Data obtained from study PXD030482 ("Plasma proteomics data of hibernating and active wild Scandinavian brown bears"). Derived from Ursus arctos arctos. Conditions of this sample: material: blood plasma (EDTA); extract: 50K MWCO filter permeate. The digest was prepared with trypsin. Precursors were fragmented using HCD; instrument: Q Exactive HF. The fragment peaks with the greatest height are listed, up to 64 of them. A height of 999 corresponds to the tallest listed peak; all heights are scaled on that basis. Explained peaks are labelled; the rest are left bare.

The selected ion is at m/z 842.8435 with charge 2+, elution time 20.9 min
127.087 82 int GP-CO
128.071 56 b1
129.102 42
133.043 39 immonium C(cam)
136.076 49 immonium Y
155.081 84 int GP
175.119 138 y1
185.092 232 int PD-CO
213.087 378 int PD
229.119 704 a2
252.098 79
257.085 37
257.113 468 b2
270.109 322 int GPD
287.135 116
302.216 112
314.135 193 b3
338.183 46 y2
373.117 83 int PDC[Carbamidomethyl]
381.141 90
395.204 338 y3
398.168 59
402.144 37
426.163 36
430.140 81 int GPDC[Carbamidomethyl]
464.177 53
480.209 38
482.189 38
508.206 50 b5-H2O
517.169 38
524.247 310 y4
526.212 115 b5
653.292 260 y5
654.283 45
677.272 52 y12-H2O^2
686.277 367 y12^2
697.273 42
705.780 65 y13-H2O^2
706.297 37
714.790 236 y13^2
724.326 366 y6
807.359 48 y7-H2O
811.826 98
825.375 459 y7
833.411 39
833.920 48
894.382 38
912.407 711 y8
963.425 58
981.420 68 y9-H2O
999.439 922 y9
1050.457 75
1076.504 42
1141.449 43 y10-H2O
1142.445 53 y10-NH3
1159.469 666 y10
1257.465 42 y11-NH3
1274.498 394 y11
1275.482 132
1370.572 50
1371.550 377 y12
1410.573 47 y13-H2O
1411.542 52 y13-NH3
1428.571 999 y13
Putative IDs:
1. [Delta:H(2)C(2)]-TEGPDC[Carbamidomethyl]SSTAEEGYR: 0.70
Measured neutral mass: 1683.672 Da